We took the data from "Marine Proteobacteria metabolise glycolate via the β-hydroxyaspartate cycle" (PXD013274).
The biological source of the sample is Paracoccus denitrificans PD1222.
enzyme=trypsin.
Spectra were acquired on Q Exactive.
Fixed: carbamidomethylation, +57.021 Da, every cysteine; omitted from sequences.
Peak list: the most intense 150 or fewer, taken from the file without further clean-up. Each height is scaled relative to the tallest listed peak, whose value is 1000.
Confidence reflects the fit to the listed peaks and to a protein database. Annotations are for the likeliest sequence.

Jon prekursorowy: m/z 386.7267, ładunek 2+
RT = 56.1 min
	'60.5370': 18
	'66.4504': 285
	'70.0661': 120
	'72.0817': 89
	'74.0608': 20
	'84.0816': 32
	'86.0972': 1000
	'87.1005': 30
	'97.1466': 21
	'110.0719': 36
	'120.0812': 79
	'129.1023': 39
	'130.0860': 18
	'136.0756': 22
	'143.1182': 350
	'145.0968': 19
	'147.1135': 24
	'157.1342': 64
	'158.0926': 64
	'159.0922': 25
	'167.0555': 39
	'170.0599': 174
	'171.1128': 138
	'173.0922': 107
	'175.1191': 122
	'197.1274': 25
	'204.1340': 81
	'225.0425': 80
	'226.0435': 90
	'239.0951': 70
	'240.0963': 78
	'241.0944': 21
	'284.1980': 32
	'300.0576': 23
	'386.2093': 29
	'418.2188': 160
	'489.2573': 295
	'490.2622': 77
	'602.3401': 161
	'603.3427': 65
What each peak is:
| m/z | ion |
|---|---|
| 175.1191 | y(1) |
| 418.2188 | y(3) |
| 489.2573 | y(4) |
| 602.3401 | y(5) |
| 171.1128 | b(2) |
| 284.1980 | b(3) |
| 158.0926 | y(1)-NH3 |
| 143.1182 | a(2) |
| 86.0972 | imm. L/I |
| 159.0922 | imm. W |
| 87.1005 | imm. L/I 13C |
| 490.2622 | y(4) 13C |
| 603.3427 | y(5) 13C |
First choice: GLIAGWR - 0.95
Modifications: none | Calculated mass: 771.4392 Da | Error: -0.4 ppm | Cleavages seen: 4 of 6 | Observed mass: 771.439 Da | Residues the ladder does not order: G1-L2, G5-W6